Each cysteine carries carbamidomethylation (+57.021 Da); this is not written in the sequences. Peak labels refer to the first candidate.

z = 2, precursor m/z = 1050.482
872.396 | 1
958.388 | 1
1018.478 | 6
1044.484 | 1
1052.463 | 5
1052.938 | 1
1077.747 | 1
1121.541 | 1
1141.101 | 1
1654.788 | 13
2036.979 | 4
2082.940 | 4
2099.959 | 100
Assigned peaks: y15 at 1654.788; b10 at 1121.541; precursor-CH4SO++ at 1018.478; precursor at 2099.959
Ranked matches:
* DCGIPLSHLQVDGGM[Oxidation]TNNR - 0.60
* something else - 0.40
Precursor neutral mass: 2098.949 Da

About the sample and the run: Taxonomy: Mus musculus. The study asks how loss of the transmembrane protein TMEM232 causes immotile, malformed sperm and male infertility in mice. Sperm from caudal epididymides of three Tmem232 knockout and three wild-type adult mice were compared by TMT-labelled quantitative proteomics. Recorded for this sample: material: sperm from caudal epididymis; time: 8 weeks old; multiplexed genotypes: Tmem232 knockout and wild type. Proteolytic enzyme: trypsin. Analysis was carried out on timsTOF Pro. Fragment peaks have been charge-reduced to 1+ wherever their charge could be determined.